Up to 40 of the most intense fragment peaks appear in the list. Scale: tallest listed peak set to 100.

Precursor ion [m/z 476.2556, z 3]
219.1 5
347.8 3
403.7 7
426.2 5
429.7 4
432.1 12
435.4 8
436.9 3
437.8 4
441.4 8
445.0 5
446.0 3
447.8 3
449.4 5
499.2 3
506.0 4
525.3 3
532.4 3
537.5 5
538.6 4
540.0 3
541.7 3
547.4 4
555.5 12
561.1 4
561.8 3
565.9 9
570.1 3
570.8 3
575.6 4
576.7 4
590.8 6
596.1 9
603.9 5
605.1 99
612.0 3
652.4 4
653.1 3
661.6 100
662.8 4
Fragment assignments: 219.1 (y2) | 555.5 (b10++) | 605.1 (b11++) | 661.6 (b12++) | 441.4 (b12+++) | 432.1 (y12-H2O+++) | 596.1 (b11-H2O++)
Possible identities: {"DGSLKKDEHVVLS": 0.90}
Precursor mass error: -1.0 ppm
Intensity explained: 64%
Bond coverage: 3 of 12
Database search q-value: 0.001
Organism: Schizosaccharomyces pombe
Order taken from the database: D1-V10

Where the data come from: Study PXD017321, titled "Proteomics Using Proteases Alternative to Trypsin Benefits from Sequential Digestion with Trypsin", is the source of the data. Organism of origin: Schizosaccharomyces pombe OY26. Sample conditions: strain: oy26; material: whole cell lysate; extract: in-gel digest with AspN. The protease here was Asp-N. Instrument: LTQ Orbitrap Elite, CID. Fragment masses are of low resolution, good to about 0.5 m/z.